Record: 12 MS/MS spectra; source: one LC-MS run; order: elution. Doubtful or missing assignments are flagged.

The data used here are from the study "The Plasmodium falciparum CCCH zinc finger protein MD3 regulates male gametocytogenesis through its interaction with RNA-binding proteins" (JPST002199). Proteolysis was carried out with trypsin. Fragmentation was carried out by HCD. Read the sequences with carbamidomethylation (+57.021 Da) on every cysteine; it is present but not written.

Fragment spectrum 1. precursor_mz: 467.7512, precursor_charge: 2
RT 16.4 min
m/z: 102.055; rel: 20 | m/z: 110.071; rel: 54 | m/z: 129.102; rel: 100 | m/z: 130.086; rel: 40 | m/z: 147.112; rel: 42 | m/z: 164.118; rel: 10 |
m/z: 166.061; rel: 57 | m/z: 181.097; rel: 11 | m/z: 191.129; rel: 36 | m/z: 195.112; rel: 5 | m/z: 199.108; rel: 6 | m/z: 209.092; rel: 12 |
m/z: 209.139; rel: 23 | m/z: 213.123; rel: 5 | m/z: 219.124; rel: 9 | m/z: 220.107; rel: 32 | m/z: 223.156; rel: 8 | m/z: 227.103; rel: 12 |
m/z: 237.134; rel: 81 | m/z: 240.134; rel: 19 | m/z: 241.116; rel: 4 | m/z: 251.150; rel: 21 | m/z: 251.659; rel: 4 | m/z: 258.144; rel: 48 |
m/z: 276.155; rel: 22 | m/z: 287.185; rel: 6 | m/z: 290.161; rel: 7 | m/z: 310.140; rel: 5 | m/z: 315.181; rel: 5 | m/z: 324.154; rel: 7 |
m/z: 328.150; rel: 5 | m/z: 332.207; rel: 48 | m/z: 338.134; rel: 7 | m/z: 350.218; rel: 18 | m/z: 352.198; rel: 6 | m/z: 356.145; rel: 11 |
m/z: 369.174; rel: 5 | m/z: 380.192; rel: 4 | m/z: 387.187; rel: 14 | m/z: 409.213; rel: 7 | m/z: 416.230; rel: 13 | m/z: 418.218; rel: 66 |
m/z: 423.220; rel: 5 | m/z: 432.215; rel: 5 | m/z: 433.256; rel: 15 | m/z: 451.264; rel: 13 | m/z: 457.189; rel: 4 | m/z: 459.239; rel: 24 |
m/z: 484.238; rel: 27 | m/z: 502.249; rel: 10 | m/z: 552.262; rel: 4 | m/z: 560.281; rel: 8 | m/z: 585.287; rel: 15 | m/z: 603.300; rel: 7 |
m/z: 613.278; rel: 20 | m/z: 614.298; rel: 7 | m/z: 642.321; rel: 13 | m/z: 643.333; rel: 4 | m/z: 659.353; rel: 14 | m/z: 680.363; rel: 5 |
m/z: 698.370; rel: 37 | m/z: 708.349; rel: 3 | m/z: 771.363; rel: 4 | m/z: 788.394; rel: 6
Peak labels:
129.10 y1-H2O
237.13 b2
418.22 y7++
110.07 imm H
332.21 b3-H2O
258.14 y2-H2O
147.11 y1
130.09 y1-NH3
698.37 y6
484.24 y4
459.24 p-NH3++
209.14 a2
276.16 y2
251.15 HL internal
102.06 imm E
350.22 b3
585.29 y5
433.26 b4-H2O
659.35 b6
387.19 y3
451.26 b4
209.09 PE(-h2o) internal
181.10 PE(-h2o)-CO internal
219.12 b2-H2O
223.16 HL-CO internal
409.21 y7-H2O++
338.13 PE(-h2o)E internal
788.39 b7
352.20 HLT internal
199.11 TP internal
369.17 y3-H2O
423.22 LTPE(-h2o) internal
680.36 y6-H2O
310.14 TPE(-h2o) internal
Match: VHLTPE(-h2o)EK
Match confidence: 70%
Competing matches: VHLTPEE(-h2o)K (prob. 10%); VHLT(-h2o)PEEK (prob. 5%)
Too few site-determining ions to place the modification firmly.

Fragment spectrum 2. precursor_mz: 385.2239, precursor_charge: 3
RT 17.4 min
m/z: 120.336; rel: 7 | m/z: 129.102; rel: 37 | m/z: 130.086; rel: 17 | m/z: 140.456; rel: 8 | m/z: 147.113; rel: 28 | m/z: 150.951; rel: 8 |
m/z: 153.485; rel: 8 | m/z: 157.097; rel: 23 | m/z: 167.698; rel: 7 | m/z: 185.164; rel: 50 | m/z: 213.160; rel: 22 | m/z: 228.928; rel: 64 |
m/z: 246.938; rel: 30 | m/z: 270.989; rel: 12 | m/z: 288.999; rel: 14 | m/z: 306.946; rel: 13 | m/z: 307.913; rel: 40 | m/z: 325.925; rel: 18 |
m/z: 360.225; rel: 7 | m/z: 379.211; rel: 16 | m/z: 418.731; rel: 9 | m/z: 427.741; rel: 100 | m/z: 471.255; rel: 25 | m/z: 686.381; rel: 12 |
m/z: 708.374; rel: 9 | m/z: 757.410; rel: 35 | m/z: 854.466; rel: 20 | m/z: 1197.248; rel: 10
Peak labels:
427.74 y8++
185.16 a2
129.10 y1-H2O
757.41 y7
147.11 y1
471.26 y9++
213.16 b2
854.47 y8
130.09 y1-NH3
379.21 y7++
686.38 y6
418.73 y8-H2O++
360.23 y3
Match: VLSPAD(-h2o)KTNVK
Match confidence: 65%
Competing matches: VLSPADKT(-h2o)NVK (prob. 25%)
Too few site-determining ions to place the modification firmly.

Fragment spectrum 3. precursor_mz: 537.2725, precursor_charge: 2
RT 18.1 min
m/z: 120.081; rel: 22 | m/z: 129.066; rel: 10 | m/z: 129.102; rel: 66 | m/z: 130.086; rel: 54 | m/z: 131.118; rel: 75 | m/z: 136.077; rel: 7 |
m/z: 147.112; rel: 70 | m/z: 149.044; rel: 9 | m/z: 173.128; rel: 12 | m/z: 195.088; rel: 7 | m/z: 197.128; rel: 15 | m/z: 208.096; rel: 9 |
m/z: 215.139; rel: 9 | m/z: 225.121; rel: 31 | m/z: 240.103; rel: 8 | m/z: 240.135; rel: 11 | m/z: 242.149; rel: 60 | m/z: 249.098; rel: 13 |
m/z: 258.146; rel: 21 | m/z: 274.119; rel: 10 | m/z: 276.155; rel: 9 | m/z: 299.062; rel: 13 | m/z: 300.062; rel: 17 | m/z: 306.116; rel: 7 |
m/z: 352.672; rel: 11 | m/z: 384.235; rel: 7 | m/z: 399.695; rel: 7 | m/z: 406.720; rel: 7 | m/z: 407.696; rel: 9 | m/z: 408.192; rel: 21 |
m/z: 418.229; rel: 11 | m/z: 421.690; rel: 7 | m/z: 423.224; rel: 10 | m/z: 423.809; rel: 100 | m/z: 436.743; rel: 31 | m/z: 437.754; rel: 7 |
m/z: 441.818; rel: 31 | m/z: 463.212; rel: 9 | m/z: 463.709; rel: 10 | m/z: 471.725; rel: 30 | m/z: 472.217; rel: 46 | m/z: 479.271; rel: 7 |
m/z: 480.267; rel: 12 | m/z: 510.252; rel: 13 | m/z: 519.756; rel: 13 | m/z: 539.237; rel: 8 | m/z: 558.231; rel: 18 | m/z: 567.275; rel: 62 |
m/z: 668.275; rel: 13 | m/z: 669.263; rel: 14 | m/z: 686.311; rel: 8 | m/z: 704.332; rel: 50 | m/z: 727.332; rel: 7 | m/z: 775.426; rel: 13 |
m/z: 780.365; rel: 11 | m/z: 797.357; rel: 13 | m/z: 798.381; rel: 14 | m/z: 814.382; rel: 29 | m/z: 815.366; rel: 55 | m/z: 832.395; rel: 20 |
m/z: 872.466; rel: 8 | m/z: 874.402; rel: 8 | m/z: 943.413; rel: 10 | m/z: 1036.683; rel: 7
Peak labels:
147.11 y1
129.10 y1-H2O
567.28 y5
242.15 b2
815.37 y7-NH3
130.09 y1-NH3
704.33 y6
472.22 y8-NH3++
225.12 b2-NH3
471.73 y8-H2O++
814.38 y7-H2O
120.08 imm F
408.19 y7-NH3++
258.15 y2-H2O
832.40 y7
798.38 b7
510.25 y4
780.37 b7-H2O
352.67 y6++
423.22 y3
943.41 y8-NH3
407.70 y7-H2O++
276.16 y2
399.70 b7++
195.09 HG internal
Match: LQQHGSFEK
Match confidence: 99%
Competing matches: none

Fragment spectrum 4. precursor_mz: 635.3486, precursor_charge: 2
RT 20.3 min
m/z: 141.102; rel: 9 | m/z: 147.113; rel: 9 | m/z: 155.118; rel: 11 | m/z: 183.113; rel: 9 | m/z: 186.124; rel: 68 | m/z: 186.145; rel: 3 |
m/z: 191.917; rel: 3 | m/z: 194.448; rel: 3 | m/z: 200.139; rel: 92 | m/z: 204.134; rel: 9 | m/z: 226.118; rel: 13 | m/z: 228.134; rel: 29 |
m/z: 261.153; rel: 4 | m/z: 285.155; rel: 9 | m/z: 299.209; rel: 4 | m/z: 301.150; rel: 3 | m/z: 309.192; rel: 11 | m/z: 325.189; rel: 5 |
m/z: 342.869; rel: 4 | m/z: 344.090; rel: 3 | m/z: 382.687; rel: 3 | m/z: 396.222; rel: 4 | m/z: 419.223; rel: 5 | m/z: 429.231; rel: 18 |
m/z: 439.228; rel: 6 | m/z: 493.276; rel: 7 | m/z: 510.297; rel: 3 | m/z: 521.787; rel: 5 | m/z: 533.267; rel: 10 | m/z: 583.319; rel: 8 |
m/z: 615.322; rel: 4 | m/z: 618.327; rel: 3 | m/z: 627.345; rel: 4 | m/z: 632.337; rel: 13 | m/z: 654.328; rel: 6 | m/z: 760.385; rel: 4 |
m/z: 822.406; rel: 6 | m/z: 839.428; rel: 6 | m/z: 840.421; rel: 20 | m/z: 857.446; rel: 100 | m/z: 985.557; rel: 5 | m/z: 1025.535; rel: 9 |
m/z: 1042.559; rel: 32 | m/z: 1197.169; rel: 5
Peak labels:
857.45 y8
200.14 a2
186.12 y2-H2O
1042.56 y10
228.13 b2
840.42 y8-NH3
429.23 y8++
226.12 PQ internal
632.34 y6
533.27 y5
285.16 b3
204.13 y2
147.11 y1
1025.54 y10-NH3
493.28 y9++
439.23 PQVN internal
839.43 y8-H2O
521.79 y10++
325.19 PQV internal
985.56 y9
419.22 y4
396.22 b4-NH3
760.39 y7
299.21 IGK internal
301.15 y3-NH3
510.30 b5
Match: NIGKPQVNTNGK
Match confidence: 99%
Competing matches: none

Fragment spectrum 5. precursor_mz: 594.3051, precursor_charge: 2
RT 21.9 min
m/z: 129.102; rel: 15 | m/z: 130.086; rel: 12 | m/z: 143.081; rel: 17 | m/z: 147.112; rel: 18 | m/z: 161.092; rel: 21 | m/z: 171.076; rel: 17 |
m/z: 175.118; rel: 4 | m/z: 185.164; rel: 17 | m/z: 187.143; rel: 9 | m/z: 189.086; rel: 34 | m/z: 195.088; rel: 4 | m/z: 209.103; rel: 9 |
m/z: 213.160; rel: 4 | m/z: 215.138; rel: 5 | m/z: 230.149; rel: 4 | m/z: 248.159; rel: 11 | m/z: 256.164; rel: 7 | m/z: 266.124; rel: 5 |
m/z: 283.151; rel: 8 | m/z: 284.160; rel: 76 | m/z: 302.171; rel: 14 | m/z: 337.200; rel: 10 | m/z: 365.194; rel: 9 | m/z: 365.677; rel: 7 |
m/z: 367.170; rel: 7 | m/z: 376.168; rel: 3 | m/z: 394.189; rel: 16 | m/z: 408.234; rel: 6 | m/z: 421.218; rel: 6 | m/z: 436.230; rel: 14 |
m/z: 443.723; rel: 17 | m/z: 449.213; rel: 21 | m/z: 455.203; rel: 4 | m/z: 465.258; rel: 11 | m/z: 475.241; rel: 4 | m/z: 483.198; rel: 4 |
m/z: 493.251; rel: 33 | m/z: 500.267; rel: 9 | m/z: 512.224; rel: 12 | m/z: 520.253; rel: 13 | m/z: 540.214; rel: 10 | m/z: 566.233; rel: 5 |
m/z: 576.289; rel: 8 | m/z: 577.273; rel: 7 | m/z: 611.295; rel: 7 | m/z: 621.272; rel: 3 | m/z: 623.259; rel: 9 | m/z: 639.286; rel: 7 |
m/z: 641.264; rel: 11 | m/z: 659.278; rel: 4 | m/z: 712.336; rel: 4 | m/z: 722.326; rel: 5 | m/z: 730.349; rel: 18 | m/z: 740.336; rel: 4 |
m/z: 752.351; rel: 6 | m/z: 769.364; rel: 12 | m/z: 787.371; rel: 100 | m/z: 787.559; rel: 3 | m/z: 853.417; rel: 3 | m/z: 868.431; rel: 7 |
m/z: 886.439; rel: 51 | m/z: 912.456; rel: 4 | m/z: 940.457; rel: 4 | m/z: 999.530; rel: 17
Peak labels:
787.37 y7
284.16 b3-H2O
886.44 y8
189.09 b2
161.09 a2
730.35 y6
147.11 y1
185.16 LV-CO internal
443.72 y8++
171.08 b2-H2O
999.53 y9
394.19 y7++
129.10 y1-H2O
302.17 b3
769.36 y7-H2O
130.09 y1-NH3
248.16 y2
187.14 TL-CO internal
500.27 y9++
868.43 y8-H2O
365.68 y6++
215.14 TL internal
213.16 LV internal
230.15 y2-H2O
940.46 b9
483.20 HD(-h2o)TF internal
712.34 y6-H2O
195.09 GH internal
912.46 a9
Match: STLVGHD(-h2o)TFTK
Match confidence: 55%
Competing matches: STLVGHDT(-h2o)FTK (prob. 20%)
Too few site-determining ions to place the modification firmly.

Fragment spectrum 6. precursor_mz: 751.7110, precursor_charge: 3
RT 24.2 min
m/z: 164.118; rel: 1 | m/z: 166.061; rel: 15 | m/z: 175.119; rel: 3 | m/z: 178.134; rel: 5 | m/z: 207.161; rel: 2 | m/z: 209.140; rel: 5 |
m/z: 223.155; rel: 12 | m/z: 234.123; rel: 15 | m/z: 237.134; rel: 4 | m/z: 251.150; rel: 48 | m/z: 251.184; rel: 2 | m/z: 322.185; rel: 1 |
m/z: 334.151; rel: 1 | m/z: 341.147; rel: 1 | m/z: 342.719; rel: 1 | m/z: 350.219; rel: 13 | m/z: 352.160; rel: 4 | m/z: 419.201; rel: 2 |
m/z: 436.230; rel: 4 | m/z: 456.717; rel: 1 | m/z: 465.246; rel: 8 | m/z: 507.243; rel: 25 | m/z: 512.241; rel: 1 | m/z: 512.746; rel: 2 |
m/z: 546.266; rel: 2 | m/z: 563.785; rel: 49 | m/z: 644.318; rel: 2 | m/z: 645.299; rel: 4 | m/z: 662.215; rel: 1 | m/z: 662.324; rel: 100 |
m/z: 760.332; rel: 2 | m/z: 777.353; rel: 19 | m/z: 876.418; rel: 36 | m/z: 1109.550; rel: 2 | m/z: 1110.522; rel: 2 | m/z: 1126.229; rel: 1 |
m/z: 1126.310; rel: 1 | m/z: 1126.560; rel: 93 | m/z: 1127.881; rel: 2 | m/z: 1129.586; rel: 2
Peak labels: no assignments
Match: unknown

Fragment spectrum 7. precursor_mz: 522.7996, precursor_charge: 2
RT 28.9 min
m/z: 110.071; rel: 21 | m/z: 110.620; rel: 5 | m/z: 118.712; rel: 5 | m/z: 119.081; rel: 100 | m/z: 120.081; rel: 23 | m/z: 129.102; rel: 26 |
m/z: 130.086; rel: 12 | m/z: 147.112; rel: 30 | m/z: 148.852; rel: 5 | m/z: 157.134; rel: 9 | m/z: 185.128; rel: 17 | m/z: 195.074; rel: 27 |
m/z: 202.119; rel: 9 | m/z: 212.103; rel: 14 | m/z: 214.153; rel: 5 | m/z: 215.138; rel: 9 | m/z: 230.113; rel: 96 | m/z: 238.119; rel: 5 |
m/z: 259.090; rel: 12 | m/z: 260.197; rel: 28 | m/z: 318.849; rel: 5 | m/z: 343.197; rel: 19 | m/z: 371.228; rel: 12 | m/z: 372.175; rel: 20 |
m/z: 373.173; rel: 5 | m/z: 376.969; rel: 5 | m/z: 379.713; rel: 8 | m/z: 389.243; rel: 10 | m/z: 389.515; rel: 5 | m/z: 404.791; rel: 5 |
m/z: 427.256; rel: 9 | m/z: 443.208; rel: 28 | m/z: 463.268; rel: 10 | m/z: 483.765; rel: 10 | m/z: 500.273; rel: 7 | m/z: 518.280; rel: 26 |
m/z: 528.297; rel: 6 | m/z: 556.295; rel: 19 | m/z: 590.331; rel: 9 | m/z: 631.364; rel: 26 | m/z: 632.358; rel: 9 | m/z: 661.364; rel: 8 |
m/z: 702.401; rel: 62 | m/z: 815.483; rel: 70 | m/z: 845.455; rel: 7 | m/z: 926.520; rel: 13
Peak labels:
230.11 b2
815.48 y7
702.40 y6
147.11 y1
260.20 y2
129.10 y1-H2O
518.28 y4
631.36 y5
372.18 IEE internal
343.20 b3
185.13 LA internal
212.10 b2-H2O
926.52 y8-NH3
259.09 EE internal
371.23 y3-H2O
130.09 y1-NH3
463.27 y8-H2O++
427.26 LAIE internal
202.12 a2
157.13 LA-CO internal
500.27 y4-H2O
Match: TQLAIEEIK
Match confidence: 80%
Competing matches: TQLALEEIK (prob. 20%)
These differ only by I and L, which have the same mass.

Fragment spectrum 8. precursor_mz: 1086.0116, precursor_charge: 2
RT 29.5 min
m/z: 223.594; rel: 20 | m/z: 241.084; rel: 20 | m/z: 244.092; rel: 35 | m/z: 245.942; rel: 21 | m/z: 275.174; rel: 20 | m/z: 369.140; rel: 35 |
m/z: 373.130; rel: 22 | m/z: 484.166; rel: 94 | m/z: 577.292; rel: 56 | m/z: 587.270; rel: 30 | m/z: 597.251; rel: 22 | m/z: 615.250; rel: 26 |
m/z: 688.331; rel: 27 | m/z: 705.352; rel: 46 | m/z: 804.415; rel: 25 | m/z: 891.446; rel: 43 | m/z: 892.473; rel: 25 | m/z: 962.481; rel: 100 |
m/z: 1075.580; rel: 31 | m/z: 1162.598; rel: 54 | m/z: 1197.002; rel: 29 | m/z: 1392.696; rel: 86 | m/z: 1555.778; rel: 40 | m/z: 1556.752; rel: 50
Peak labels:
962.48 y9
484.17 b4-H2O
1392.70 y13
577.29 y5
1162.60 y11
705.35 y6
891.45 y8
1555.78 y14
244.09 QD internal
369.14 b3-H2O
1075.58 y10
688.33 y6-NH3
615.25 b5
804.42 y7
597.25 b5-H2O
241.08 b2-H2O
275.17 y2
Match: EEQDLYTESIASVQSNTQK selected as M+1
Match confidence: 99%
Competing matches: none

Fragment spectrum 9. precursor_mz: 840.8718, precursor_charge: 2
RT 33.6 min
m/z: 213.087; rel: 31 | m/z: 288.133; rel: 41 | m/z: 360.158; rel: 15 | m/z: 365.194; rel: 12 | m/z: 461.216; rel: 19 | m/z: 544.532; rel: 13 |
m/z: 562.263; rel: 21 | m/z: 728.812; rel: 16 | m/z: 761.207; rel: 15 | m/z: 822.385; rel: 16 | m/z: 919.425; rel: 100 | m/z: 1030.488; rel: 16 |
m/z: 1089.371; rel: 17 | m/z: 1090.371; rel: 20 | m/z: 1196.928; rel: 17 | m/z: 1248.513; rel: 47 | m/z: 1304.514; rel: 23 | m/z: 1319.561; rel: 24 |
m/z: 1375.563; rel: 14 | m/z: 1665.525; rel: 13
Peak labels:
919.43 y8
213.09 b2
562.26 y5
461.22 y4
822.39 y7
360.16 b3
Match: PDFCLEPPYTGPCK
Match confidence: 90%
Competing matches: none

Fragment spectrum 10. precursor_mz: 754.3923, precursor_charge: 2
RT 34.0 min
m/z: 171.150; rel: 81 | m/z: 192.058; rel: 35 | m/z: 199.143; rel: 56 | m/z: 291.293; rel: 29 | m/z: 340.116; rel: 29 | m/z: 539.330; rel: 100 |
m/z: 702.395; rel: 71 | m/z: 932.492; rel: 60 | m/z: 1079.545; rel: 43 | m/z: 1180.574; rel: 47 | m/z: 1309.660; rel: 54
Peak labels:
539.33 y5
171.15 a2
702.40 y6
932.49 y8
199.14 b2
1309.66 y11
1079.55 y9
Match: VVETFTEYPPLGR
Match confidence: 90%
Competing matches: none

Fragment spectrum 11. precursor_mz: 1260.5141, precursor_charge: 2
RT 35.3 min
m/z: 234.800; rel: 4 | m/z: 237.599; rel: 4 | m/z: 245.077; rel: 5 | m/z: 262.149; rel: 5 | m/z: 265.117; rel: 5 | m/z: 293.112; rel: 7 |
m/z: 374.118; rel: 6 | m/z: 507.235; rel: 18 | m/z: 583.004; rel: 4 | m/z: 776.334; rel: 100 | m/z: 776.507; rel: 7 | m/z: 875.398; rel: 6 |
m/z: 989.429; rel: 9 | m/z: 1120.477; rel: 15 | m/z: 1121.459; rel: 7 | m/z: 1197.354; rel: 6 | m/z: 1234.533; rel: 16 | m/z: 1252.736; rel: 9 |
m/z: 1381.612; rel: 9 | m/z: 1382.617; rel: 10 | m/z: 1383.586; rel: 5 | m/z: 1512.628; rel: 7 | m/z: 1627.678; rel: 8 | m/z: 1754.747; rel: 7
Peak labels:
776.33 y7
507.24 y4
1234.53 y11
1120.48 y10
1382.62 y12 iso1
1381.61 y12
989.43 y9
293.11 b2
1512.63 y13
1754.75 y15
875.40 y8
374.12 DEE internal
265.12 a2
245.08 DE internal
262.15 y2
Match: EYVDEEQNMFNMNVPGDNMSR selected as M+1
Match confidence: 90%
Competing matches: EYVDEEQN(deam)MFNMNVPGDNMSR (prob. 5%)
Deamidation and a 13C precursor both add about 1 Da.

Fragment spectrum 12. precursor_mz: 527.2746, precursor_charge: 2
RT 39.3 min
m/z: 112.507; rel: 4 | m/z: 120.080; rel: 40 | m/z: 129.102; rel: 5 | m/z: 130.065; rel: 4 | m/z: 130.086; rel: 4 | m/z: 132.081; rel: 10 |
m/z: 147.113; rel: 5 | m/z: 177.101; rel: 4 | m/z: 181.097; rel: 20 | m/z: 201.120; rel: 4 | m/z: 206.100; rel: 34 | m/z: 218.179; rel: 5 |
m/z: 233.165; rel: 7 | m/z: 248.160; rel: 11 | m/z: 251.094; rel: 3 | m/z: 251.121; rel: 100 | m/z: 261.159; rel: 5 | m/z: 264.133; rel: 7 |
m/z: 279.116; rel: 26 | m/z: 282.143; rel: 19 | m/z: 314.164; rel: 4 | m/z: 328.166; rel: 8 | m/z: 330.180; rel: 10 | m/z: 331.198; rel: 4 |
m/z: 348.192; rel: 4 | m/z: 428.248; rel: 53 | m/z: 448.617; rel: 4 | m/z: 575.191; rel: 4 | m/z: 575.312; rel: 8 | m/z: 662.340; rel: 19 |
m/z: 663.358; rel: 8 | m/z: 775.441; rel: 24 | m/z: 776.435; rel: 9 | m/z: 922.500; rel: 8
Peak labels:
251.12 a2
428.25 y4
120.08 imm F
279.12 b2
775.44 y7
181.10 PT(-h2o) internal
662.34 y6
282.14 PT(-h2o)T internal
248.16 y2
330.18 FLS-H2O internal
575.31 y5
922.50 y8
328.17 FPT(-h2o) internal
233.17 FL-CO internal
264.13 PT(-h2o)T-H2O internal
261.16 FL internal
147.11 y1
129.10 y1-H2O
130.09 y1-NH3
348.19 FLS internal
331.20 y3
Match: MFLSFPT(-h2o)TK
Match confidence: 85%
Competing matches: none